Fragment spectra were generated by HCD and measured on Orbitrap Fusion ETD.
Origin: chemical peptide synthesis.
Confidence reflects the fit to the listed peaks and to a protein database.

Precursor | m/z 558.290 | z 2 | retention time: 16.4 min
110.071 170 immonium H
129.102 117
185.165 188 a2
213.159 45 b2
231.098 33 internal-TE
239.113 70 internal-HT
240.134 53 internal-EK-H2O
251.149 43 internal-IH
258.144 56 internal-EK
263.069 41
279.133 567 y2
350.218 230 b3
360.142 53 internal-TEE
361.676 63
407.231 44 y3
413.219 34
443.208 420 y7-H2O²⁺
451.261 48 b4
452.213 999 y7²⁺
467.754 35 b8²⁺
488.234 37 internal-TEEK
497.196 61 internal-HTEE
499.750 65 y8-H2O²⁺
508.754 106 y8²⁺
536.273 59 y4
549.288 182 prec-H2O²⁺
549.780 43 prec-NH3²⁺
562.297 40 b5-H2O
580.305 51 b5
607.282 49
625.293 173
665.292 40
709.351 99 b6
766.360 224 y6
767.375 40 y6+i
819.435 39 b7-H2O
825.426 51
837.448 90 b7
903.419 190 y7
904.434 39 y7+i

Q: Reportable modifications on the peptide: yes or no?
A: No modification to report.

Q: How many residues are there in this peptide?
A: 9 amino acid residues.

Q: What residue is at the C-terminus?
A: Tyrosine (Y)

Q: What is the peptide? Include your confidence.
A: VIHTEEKPY - confident, 99%

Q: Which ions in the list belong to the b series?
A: b2, b3, b4, b5, b6, b7 and b8.

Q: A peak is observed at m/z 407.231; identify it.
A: That's y3 at m/z 407.231, in other words the last 3 residues (KPY), charge 1+.